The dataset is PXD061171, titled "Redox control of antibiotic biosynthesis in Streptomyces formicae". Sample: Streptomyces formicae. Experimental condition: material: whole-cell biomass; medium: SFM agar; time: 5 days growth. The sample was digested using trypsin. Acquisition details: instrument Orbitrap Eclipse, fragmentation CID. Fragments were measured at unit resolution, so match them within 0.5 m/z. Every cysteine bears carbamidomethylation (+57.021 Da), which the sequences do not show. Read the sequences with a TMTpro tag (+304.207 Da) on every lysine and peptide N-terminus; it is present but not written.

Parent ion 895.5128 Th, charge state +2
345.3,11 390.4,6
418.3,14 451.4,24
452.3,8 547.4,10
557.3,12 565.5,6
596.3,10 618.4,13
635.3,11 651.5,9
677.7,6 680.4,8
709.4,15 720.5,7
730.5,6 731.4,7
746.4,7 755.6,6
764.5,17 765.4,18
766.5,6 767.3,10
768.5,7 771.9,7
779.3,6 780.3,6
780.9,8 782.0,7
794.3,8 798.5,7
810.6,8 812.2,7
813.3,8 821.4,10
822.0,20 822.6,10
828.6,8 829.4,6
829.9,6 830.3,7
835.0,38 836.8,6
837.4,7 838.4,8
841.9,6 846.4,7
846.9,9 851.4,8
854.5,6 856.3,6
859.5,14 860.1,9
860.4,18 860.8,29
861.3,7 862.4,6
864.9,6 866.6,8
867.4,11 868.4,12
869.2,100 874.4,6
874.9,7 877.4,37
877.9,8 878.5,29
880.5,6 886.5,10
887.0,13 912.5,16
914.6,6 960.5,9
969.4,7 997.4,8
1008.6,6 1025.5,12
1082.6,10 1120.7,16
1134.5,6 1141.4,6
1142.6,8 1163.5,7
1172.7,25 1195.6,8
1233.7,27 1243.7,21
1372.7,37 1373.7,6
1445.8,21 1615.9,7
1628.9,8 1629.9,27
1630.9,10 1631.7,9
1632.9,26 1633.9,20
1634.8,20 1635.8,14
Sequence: IEAFINQLPDVAR
Probability: 99%
Also possible: none
Mods: only the fixed ones; Monoisotopic mass: 1789.0059 Da; Mass error: +2.9 ppm; Share of listed intensity explained: 24%; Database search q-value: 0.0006; Protein match: Putative integral membrane protein (KY5_5141, A0A291QEM5); Species: Streptomyces formicae; Neutral mass: 1789.011 Da; Residues the ladder does not order: P9-D10, V11-A12
Fragment ions: 1372.7 -> y12 | 1233.7 -> b8 | 1172.7 -> y10 | 1243.7 -> y11 | 1445.8 -> b10 | 765.4 -> b4 | 1120.7 -> b7 | 912.5 -> y8 | 418.3 -> b1 | 618.4 -> b3 | 557.3 -> y5 | 1025.5 -> y9 | 345.3 -> y3 | 547.4 -> b2 | 886.5 -> precursor-H2O²⁺ | 1615.9 -> b12 | 798.5 -> y7 | 390.4 -> a1 | 1373.7 -> y12+i | 1008.6 -> y9-NH3 | 766.5 -> b4+i